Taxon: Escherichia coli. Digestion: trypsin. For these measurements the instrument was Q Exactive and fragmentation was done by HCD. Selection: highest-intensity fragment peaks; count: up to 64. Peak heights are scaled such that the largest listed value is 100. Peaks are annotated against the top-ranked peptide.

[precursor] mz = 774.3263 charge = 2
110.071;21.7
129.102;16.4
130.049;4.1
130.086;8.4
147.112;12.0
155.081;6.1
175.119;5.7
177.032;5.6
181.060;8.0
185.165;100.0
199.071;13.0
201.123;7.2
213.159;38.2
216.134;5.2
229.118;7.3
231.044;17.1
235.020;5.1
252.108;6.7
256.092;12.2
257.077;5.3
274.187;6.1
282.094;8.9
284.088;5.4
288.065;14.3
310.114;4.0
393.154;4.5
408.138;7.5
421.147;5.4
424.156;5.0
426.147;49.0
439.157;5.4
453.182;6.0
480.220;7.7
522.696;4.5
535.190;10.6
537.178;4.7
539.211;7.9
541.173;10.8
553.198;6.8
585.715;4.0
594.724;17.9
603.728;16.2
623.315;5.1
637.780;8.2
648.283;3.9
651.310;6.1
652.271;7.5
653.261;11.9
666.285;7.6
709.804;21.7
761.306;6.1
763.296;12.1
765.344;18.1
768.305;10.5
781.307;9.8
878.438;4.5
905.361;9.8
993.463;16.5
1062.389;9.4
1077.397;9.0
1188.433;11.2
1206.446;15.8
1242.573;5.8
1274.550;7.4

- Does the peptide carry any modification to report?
  Yes, as follows: glutathionylation on C10.

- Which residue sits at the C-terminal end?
  The residue is lysine (K).

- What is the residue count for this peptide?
  A total of 11 residues.

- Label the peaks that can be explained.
  110.071 -> H immonium | 129.102 -> y(1)-H2O | 130.086 -> y(1)-NH3 | 147.112 -> y(1) | 185.165 -> a(2) | 213.159 -> b(2) | 310.114 -> internal GDH | 424.156 -> internal GDHN | 439.157 -> internal EGDH | 480.220 -> internal DHNI | 537.178 -> y(2)-H2O | 594.724 -> y(8)-H2O++ | 603.728 -> y(8)++ | 623.315 -> a(6) | 651.310 -> b(6) | 765.344 -> b(7) | 878.438 -> b(8) | 993.463 -> b(9) | 1188.433 -> y(8)-H2O | 1206.446 -> y(8)

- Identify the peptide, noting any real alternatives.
  LVEGDHNIDC[Glutathione]K - 90%

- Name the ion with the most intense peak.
  The signal at m/z 185.165 is annotated a(2): the first 2 residues (LV), charge 1+, minus CO.

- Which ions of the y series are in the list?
  y1 and y8.

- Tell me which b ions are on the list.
  b2, b6, b7, b8 and b9.